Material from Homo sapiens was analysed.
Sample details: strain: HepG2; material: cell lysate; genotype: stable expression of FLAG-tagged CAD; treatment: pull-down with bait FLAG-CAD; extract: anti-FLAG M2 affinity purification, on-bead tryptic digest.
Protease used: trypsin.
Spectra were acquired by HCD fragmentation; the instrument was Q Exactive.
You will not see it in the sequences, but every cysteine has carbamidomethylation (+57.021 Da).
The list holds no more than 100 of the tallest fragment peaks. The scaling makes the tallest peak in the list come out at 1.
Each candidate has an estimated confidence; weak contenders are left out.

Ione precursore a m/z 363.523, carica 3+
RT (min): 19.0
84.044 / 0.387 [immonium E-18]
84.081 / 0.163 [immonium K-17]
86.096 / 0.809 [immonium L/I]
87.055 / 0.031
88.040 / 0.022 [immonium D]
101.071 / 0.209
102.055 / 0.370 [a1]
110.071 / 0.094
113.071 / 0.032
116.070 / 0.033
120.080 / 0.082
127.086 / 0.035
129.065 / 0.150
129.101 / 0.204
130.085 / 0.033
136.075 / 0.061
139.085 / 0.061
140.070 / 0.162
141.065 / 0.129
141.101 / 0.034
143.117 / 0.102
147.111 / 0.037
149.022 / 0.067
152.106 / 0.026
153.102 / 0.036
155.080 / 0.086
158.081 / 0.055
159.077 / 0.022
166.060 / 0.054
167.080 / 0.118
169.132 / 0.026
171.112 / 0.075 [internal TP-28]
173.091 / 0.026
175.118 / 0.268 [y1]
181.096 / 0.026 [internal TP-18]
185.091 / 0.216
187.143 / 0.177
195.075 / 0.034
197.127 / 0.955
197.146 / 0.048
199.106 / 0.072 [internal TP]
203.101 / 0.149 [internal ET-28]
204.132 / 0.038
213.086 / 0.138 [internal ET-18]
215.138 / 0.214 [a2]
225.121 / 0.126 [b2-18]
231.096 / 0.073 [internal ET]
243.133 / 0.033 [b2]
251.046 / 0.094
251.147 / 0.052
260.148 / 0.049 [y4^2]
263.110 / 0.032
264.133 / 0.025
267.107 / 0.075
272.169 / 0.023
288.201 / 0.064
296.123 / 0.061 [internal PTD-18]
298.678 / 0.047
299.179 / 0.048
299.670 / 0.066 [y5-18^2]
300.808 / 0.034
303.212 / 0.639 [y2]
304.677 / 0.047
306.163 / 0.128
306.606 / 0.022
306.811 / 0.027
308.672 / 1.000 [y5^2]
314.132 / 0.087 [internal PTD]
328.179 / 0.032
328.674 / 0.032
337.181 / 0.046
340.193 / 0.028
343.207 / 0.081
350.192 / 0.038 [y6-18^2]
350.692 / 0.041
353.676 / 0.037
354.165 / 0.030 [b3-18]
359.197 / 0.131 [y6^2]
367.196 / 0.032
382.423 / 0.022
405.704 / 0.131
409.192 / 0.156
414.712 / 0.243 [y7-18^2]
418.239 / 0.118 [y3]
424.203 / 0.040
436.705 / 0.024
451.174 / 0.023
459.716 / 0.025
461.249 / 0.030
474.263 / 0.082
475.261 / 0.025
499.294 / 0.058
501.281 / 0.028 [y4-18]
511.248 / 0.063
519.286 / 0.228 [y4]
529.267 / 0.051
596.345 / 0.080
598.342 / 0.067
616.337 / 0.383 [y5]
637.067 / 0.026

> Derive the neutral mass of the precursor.
In daltons, 1087.547, from (m/z − 1.00728) × 3.

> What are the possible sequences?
{"ELETPTDKR": "high, 99%"}